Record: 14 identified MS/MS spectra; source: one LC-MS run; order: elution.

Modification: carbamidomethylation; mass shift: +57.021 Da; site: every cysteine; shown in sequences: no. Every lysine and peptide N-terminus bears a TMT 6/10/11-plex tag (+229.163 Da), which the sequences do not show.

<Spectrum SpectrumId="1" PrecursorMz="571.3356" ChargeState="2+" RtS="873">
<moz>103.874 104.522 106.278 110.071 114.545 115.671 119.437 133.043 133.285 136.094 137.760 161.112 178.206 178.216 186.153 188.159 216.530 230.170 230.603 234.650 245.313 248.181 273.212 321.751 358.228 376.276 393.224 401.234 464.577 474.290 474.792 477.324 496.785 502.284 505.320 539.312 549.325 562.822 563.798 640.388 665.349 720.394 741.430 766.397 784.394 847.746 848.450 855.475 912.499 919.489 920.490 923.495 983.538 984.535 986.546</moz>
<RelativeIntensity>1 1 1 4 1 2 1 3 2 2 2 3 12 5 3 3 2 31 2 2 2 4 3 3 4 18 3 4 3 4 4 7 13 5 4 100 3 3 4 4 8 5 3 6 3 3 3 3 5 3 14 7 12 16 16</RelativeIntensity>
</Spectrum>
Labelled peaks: y1 (376.276) | y2 (477.324) | y3 (640.388) | y4 (741.430) | y6 (855.475) | b3 (401.234) | b4 (502.284) | b5 (665.349) | b6 (766.397) | a4 (474.290) | parent-NH3^2 (562.822) | cleaved tag (230.170)
What it could be: {"GGGTYTK": "98%"}
PTMs: only the fixed ones
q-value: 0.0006
Observed mass: 1140.657 Da

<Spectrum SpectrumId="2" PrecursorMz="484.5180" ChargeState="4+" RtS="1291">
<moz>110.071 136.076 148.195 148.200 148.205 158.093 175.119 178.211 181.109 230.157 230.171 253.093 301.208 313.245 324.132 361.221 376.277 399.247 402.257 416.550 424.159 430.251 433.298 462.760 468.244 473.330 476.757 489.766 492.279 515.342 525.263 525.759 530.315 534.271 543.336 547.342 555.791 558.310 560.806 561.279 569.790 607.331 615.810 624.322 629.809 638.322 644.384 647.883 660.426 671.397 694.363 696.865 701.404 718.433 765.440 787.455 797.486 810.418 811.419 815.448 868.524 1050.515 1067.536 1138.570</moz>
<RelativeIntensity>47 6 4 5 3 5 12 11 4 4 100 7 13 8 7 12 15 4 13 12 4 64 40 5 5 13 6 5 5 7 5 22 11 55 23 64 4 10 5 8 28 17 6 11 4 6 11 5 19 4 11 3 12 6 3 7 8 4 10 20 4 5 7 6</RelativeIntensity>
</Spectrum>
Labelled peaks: y1 (376.277) | y2 (433.298) | y3 (547.342) | y4 (660.426) | y5 (797.486) | y5^2 (399.247) | y6 (868.524) | y7^2 (492.279) | y8^2 (560.806) | y11^2 (696.865) | b1 (301.208) | b2 (430.251) | b3 (543.336) | b4 (644.384) | b5 (701.404) | b6 (815.448) | b7^2 (476.757) | b8 (1067.536) | b8^2 (534.271) | b9 (1138.570) | b9^2 (569.790) | b10^2 (638.322) | y3-NH3 (530.315) | b7-NH3^2 (468.244) | b8-NH3 (1050.515) | b8-H2O^2 (525.263) | b8-NH3^2 (525.759) | b9-NH3^2 (561.279) | b10-NH3^2 (629.809) | a2 (402.257) | a3 (515.342) | a6 (787.455) | internal HD (253.093) | internal HDA (324.132) | internal GNHD (424.159) | Imm-H (110.071) | cleaved tag (230.171)
What it could be: {"AEITGNHDAHLNGK": "99%"}
PTMs: only the fixed ones
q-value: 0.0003
Observed mass: 1934.043 Da

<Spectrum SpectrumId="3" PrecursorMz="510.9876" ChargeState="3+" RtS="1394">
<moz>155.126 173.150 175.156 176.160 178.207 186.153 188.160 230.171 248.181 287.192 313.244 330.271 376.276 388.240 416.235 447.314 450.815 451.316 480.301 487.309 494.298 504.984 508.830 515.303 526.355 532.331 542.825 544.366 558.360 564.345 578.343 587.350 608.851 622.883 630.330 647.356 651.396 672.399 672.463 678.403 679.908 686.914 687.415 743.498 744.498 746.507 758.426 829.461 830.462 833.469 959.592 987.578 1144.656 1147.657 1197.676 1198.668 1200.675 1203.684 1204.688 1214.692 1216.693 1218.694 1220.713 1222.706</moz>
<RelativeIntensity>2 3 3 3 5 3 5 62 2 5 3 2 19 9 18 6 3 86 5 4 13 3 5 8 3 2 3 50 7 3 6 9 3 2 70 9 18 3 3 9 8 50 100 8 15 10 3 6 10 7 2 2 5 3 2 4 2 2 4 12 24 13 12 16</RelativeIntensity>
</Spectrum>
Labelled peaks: y1 (376.276) | y2 (447.314) | y3 (544.366) | y4^2 (451.316) | y5^2 (508.830) | y6^2 (558.360) | y7^2 (622.883) | b1 (287.192) | b2 (416.235) | b3 (515.303) | b4 (630.330) | b5^2 (494.298) | b6^2 (542.825) | b7^2 (578.343) | y3-H2O (526.355) | a2 (388.240) | a3 (487.309) | parent-H2O^3 (504.984) | cleaved tag (230.171)
What it could be: {"GEVDKPAK": "99%"}
PTMs: only the fixed ones
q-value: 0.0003
Observed mass: 1529.941 Da

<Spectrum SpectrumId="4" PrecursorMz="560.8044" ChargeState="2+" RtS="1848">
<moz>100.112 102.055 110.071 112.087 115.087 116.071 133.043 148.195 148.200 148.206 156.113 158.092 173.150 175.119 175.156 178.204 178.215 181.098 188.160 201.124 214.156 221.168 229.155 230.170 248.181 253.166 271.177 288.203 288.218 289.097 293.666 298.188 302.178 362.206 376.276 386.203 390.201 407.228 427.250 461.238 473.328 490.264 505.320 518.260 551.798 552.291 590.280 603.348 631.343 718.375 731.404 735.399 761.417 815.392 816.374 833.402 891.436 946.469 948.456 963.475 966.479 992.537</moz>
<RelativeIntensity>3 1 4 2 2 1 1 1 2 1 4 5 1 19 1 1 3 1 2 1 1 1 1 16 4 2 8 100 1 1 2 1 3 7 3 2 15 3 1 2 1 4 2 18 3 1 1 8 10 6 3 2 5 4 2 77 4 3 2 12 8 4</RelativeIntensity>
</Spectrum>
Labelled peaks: y1 (175.119) | y2 (288.203) | y4 (490.264) | y5 (603.348) | y5^2 (302.178) | y6 (731.404) | b1 (390.201) | b2 (518.260) | b3 (631.343) | b4 (718.375) | b5 (833.402) | y1-NH3 (158.092) | y2-NH3 (271.177) | y3-NH3 (386.203) | y5-NH3^2 (293.666) | b5-H2O (815.392) | b5-NH3 (816.374) | a1 (362.206) | parent-H2O^2 (551.798) | parent-NH3^2 (552.291) | internal IS (201.124) | Imm-R-NH3 (112.087) | Imm-C(cam) (133.043) | cleaved tag (230.170)
What it could be: {"CQISDLR": "99%"}
PTMs: only the fixed ones
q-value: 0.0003
Observed mass: 1119.594 Da

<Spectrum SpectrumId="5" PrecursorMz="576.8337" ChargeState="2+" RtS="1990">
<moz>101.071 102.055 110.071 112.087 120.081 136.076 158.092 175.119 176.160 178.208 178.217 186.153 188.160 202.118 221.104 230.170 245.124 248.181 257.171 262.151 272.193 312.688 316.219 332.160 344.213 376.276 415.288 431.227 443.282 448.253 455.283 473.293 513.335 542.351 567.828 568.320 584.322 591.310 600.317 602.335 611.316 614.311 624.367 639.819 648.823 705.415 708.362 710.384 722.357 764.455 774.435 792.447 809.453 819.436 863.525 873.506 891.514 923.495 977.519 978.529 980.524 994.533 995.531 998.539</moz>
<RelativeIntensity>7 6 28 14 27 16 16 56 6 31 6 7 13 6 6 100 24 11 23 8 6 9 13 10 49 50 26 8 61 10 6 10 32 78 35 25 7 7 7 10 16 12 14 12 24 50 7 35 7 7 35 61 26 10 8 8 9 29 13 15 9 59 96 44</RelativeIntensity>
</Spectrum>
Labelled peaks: y1 (175.119) | y2 (262.151) | y4 (448.253) | y5 (611.316) | y6 (710.384) | y7 (809.453) | b1 (344.213) | b2 (443.282) | b3 (542.351) | b4 (705.415) | b5 (792.447) | b6 (891.514) | y1-NH3 (158.092) | y2-NH3 (245.124) | y4-NH3 (431.227) | b5-H2O (774.435) | b6-H2O (873.506) | a1 (316.219) | a2 (415.288) | a5 (764.455) | a6 (863.525) | parent-H2O^2 (567.828) | parent-NH3^2 (568.320) | Imm-R-NH3 (112.087) | Imm-Y (136.076) | cleaved tag (230.170)
What it could be: {"NVVYSVSR": "99%"}
PTMs: only the fixed ones
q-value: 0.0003
Observed mass: 1151.653 Da

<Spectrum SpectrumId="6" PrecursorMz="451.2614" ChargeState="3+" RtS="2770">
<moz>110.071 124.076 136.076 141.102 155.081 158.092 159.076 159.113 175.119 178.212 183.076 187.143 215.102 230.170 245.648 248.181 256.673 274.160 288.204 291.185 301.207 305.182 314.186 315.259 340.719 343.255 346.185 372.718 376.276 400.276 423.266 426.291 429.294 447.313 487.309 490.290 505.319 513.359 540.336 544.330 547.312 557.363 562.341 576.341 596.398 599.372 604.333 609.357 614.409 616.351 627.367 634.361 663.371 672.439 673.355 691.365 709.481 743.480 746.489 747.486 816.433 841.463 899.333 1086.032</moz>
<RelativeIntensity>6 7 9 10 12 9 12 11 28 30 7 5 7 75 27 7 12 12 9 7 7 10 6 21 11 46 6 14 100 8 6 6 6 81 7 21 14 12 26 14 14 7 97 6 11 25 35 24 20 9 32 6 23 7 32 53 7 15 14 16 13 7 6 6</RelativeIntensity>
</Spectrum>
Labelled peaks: y1 (376.276) | y2 (447.313) | y3 (562.341) | b1 (343.255) | b2 (490.290) | b3 (547.312) | b4 (604.333) | b5 (691.365) | y3-H2O (544.330) | b2-CH4SO (426.291) | b4-CH4SO (540.336) | b5-CH4SO (627.367) | b5-H2O (673.355) | b7-CH4SO (841.463) | a1 (315.259) | a4 (576.341) | a5 (663.371) | internal VD (215.102) | cleaved tag (230.170)
What it could be: {"IM(+15.99)GGSVDAK": "99%"}
PTMs: oxidation on M2
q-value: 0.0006
Observed mass: 1350.762 Da

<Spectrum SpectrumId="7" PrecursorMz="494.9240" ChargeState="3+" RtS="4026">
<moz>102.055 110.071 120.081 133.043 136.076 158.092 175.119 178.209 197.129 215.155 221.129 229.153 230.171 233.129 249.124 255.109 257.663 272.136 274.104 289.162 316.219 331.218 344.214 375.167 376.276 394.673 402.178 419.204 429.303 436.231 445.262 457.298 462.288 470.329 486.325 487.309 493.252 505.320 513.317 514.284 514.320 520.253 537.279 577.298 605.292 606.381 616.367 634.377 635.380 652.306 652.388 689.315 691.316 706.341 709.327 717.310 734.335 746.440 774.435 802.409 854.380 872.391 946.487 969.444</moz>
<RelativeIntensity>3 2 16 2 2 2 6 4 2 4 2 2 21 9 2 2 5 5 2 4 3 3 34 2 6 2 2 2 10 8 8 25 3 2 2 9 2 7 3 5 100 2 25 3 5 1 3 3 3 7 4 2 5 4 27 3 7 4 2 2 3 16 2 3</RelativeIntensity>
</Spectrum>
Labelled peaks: y1 (175.119) | y2 (289.162) | y3 (436.231) | y4 (537.279) | y5 (652.306) | y6 (709.327) | y7 (872.391) | y8 (969.444) | b1 (344.214) | b2 (457.298) | b3 (514.320) | b5 (774.435) | b7 (946.487) | y1-NH3 (158.092) | y2-NH3 (272.136) | y3-NH3 (419.204) | y4-NH3 (520.253) | y6-H2O (691.316) | y7-H2O (854.380) | a1 (316.219) | a2 (429.303) | a3 (486.325) | a5 (746.440) | internal TF-CO (221.129) | internal TF (249.124) | internal GDT (274.104) | internal GPYG (375.167) | Imm-F (120.081) | Imm-Y (136.076) | cleaved tag (230.171)
What it could be: {"NLGPYGDTFNR": "99%"}
PTMs: only the fixed ones
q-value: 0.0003
Observed mass: 1481.750 Da

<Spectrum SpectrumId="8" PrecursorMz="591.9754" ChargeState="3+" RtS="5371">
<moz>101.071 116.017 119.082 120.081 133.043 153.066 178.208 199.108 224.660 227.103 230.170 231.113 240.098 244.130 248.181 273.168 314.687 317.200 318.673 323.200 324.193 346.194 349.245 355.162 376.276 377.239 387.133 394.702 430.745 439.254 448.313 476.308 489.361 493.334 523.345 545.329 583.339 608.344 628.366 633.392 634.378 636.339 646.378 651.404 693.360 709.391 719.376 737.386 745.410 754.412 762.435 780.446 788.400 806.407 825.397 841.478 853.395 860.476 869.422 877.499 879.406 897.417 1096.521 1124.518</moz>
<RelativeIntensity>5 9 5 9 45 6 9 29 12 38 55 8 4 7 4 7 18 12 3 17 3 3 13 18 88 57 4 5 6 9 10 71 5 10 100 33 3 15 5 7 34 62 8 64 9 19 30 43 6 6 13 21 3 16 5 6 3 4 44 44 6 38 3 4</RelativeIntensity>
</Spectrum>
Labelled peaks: y1 (376.276) | y2 (523.345) | y3 (651.404) | y4 (780.446) | y5 (877.499) | y5^2 (439.254) | b1 (377.239) | b2 (476.308) | b3 (636.339) | b4 (737.386) | b5 (897.417) | y3-H2O (633.392) | y3-NH3 (634.378) | y4-H2O (762.435) | y5-NH3 (860.476) | y5-NH3^2 (430.745) | b4-H2O (719.376) | b5-H2O (879.406) | a1 (349.245) | a2 (448.313) | a3 (608.344) | a4 (709.391) | a5 (869.422) | internal PE-CO (199.108) | internal PE (227.103) | internal PEQ (355.162) | internal CPE (387.133) | Imm-Q (101.071) | Imm-F (120.081) | Imm-C(cam) (133.043) | cleaved tag (230.170)
What it could be: {"FVCTCPEQFK": "99%"}
PTMs: only the fixed ones
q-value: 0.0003
Observed mass: 1772.904 Da

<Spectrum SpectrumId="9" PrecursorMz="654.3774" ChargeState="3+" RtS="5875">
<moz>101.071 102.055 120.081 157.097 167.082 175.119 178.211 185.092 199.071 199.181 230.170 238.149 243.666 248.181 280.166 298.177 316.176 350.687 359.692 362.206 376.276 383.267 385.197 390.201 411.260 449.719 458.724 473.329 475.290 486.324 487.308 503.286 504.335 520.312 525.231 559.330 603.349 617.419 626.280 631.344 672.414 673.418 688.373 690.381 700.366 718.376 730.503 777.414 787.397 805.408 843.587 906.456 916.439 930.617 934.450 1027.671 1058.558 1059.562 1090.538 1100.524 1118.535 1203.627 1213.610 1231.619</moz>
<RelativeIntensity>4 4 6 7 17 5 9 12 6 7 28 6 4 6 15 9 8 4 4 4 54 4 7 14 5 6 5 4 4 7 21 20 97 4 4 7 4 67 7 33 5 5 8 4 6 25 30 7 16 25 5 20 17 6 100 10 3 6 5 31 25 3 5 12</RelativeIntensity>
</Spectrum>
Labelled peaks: y1 (376.276) | y2 (504.335) | y3 (617.419) | y4 (730.503) | y5 (843.587) | y6 (930.617) | y7 (1027.671) | b1 (390.201) | b2 (503.286) | b3 (631.344) | b4 (718.376) | b5 (805.408) | b6 (934.450) | b8 (1118.535) | b9 (1231.619) | y2-H2O (486.324) | y2-NH3 (487.308) | b4-H2O (700.366) | b5-H2O (787.397) | b6-H2O (916.439) | b8-H2O (1100.524) | b9-H2O (1213.610) | a1 (362.206) | a2 (475.290) | a3 (603.349) | a4 (690.381) | a5 (777.414) | a6 (906.456) | a8 (1090.538) | a9 (1203.627) | internal PS-CO (157.097) | internal PS-H2O (167.082) | internal PS (185.092) | internal PSL-H2O (280.166) | internal PSL (298.177) | internal PSLL (411.260) | Imm-Q (101.071) | Imm-E (102.055) | cleaved tag (230.170)
What it could be: {"CIQSSEPSLLIQK": "99%"}
PTMs: only the fixed ones
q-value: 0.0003
Observed mass: 1960.110 Da

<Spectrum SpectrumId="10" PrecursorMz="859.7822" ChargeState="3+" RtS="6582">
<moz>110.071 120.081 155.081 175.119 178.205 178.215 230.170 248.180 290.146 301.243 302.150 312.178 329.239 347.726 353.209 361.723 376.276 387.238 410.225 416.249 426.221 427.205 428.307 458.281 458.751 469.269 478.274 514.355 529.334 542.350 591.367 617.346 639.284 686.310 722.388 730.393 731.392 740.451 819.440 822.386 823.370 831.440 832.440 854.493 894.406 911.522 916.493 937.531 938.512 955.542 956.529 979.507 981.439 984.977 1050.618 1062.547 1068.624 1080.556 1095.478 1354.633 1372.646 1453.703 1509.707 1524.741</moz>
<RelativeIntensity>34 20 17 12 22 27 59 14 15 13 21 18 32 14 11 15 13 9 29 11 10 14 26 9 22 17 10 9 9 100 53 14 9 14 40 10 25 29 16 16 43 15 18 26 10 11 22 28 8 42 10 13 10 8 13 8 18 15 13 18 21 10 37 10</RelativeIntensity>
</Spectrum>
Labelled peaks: y2 (312.178) | y3 (427.205) | y5 (639.284) | y7 (823.370) | y8 (894.406) | y9 (981.439) | y10 (1095.478) | y14 (1509.707) | b1 (329.239) | b2 (428.307) | b3 (542.350) | b5 (740.451) | b6 (854.493) | b7 (955.542) | b8 (1068.624) | b7-H2O (937.531) | b7-NH3 (938.512) | b8-H2O (1050.618) | a1 (301.243) | a3 (514.355) | internal PG (155.081) | internal PGF (302.150) | Imm-H (110.071) | Imm-F (120.081) | cleaved tag (230.170)
What it could be: {"VVNPTNTIPGFLNSAPSPDDRH": "99%"}
PTMs: only the fixed ones
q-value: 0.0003
Observed mass: 2576.325 Da

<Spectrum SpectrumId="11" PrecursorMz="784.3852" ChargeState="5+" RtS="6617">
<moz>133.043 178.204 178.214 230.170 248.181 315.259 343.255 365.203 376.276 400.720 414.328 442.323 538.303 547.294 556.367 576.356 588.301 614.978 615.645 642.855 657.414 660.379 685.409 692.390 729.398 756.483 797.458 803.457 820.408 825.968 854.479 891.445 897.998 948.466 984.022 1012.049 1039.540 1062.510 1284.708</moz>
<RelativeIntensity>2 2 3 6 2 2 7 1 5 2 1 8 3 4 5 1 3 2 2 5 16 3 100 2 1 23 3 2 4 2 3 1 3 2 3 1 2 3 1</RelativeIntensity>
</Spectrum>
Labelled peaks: y1 (376.276) | y6 (1284.708) | y6^2 (642.855) | y7^2 (692.390) | y9^2 (797.458) | y10^2 (825.968) | y11^2 (854.479) | y12^2 (897.998) | y14^2 (984.022) | b3 (547.294) | b4 (660.379) | b5 (820.408) | b6 (891.445) | b7 (948.466) | b8 (1062.510) | y15-NH3^2 (1039.540) | Imm-C(cam) (133.043) | cleaved tag (230.170)
What it could be: {"STELCAGNLAGGTDSCQGDSGGPLVCFEKDK": "90%"}
PTMs: only the fixed ones
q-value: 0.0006
Observed mass: 3916.890 Da

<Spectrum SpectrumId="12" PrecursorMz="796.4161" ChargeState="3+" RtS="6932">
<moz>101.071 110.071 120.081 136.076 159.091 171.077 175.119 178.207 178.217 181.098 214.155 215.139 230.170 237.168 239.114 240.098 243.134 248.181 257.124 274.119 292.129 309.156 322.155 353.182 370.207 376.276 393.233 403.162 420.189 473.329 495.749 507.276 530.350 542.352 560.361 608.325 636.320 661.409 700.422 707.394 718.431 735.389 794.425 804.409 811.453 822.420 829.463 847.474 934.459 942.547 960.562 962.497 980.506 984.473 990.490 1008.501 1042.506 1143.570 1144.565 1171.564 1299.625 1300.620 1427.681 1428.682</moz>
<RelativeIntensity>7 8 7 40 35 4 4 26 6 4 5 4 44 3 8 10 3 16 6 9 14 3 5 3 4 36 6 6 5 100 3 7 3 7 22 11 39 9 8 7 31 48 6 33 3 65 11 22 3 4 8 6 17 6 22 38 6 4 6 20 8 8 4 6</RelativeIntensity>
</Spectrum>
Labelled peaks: y1 (376.276) | y2 (473.329) | y2^2 (237.168) | y3 (560.361) | y4 (661.409) | y5 (718.431) | y6 (847.474) | y7 (960.562) | b1 (393.233) | b2 (507.276) | b3 (636.320) | b4 (735.389) | b5 (822.420) | b6 (1008.501) | b7 (1171.564) | b8 (1299.625) | b9 (1427.681) | y3-H2O (542.352) | y5-H2O (700.422) | y6-H2O (829.463) | y7-H2O (942.547) | b5-H2O (804.409) | b6-H2O (990.490) | a3 (608.325) | a4 (707.394) | a5 (794.425) | a6 (980.506) | a7 (1143.570) | internal LE-CO (215.139) | internal LE (243.134) | internal QQ (257.124) | internal SW (274.119) | internal YQ (292.129) | internal QQL (370.207) | internal YQQ (420.189) | Imm-Q (101.071) | Imm-Y (136.076) | Imm-W (159.091) | cleaved tag (230.170) | b8 isotope (1300.620) | b9 isotope (1428.682)
What it could be: {"YNEVSWYQQLEGTSPK": "99%"}
PTMs: only the fixed ones
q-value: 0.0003
Observed mass: 2386.226 Da

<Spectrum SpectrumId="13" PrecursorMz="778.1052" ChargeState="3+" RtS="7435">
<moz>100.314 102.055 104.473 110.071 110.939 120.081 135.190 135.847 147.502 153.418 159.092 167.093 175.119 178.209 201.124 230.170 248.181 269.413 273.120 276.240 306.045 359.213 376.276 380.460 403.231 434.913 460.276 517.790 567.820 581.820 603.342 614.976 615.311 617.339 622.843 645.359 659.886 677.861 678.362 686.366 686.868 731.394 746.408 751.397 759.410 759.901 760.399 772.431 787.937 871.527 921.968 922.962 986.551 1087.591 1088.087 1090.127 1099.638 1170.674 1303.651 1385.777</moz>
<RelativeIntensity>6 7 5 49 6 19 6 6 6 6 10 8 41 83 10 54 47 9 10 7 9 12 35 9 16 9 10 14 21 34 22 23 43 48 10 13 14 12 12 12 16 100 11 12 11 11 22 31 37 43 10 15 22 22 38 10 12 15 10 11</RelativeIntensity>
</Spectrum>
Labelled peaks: y1 (175.119) | y3 (403.231) | y5 (645.359) | y7 (871.527) | y8 (986.551) | y9 (1099.638) | y10 (1170.674) | y12 (1385.777) | b5^2 (517.790) | b6^2 (581.820) | b7^2 (617.339) | b9^2 (731.394) | b10^2 (787.937) | y2-NH3 (273.120) | parent-NH3^3 (772.431) | Imm-E (102.055) | cleaved tag (230.170)
What it could be: {"AKECSQALDLILEIDR": "99%"}
PTMs: only the fixed ones
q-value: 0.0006
Observed mass: 2331.294 Da

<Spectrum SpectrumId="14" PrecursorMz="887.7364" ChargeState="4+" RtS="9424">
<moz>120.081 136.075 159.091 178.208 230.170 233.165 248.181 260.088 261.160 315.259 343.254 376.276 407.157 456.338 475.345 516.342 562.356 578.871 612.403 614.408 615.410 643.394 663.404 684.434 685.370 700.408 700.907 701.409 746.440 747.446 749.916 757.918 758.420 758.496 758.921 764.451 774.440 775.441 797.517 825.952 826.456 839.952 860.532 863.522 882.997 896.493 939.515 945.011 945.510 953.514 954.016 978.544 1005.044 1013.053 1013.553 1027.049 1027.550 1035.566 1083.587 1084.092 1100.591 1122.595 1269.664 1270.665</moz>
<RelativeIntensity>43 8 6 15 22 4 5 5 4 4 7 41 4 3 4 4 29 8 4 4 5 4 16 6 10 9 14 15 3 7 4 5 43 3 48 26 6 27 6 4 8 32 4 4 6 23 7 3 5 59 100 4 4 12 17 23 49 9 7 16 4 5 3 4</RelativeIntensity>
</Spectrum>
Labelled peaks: y1 (376.276) | y2 (562.356) | y3 (663.404) | y4 (764.451) | y5 (863.522) | y6 (978.544) | y7 (1035.566) | y8 (1122.595) | y9 (1269.664) | b1 (343.254) | b2 (456.338) | b4 (700.408) | b6^2 (578.871) | b7^2 (643.394) | b8^2 (700.907) | b9^2 (758.420) | b10^2 (839.952) | b11^2 (896.493) | b12^2 (953.514) | b13^2 (1027.049) | b14^2 (1083.587) | y4-H2O (746.440) | b12-NH3^2 (945.011) | a1 (315.259) | internal FI-CO (233.165) | internal SGD (260.088) | internal FI (261.160) | internal FSGD (407.157) | internal EDVK (701.409) | Imm-F (120.081) | Imm-Y (136.075) | Imm-W (159.091) | cleaved tag (230.170) | b9^2 isotope (758.921) | b12-NH3^2 isotope (945.510) | b12^2 isotope (954.016) | b13^2 isotope (1027.550) | b14^2 isotope (1084.092) | y9 isotope (1270.665)
What it could be: {"ILEDVKEDDYLNFILFSGDVTTWK": "99%"}
PTMs: only the fixed ones
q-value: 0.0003
Observed mass: 3546.916 Da

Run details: Sample from Felis catus. Proteins were cut into peptides with trypsin. The mass spectrometer used for acquisition was Orbitrap Fusion Lumos.